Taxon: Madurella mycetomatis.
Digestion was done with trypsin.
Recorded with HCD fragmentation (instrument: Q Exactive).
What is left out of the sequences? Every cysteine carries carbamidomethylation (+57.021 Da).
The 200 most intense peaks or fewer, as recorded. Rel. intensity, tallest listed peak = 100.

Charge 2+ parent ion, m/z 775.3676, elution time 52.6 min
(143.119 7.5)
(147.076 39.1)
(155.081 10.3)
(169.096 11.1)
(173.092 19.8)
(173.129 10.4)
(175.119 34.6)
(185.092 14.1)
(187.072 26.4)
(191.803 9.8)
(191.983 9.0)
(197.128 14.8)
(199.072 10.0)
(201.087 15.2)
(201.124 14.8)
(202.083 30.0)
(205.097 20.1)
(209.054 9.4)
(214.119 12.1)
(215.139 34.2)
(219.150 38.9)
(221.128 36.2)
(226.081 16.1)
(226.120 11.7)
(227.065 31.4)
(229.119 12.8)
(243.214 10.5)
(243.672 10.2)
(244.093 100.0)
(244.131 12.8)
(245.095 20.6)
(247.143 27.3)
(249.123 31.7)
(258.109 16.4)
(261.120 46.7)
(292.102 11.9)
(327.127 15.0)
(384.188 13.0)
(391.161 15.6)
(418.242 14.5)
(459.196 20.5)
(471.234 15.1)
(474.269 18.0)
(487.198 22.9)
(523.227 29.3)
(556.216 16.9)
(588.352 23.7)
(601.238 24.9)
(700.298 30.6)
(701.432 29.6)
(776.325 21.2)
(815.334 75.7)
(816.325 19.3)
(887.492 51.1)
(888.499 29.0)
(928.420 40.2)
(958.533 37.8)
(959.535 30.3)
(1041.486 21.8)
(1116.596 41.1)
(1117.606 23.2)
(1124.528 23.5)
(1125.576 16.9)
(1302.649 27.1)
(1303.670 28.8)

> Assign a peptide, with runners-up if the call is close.
YEGHNVDILTFNQ
Estimated confidence: confident, 99%
Other candidates: none close

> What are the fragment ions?
  147.076 y1 +Q
  261.120 y2 +N
  487.198 b4
  601.238 b5 +N
  700.298 b6 +V
  815.334 b7 +D
  928.420 b8 +I
  244.093 y2-NH3
  391.161 y3-NH3
  1124.528 b10-H2O
  459.196 a4
  245.095 y2-NH3 iso1

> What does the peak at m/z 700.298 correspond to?
The ion b6 gives the peak at m/z 700.298; it corresponds to the first 6 residues (YEGHNV), charge 1+.

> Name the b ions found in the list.
b4, b5, b6, b7 and b8.

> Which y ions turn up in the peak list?
y1 and y2.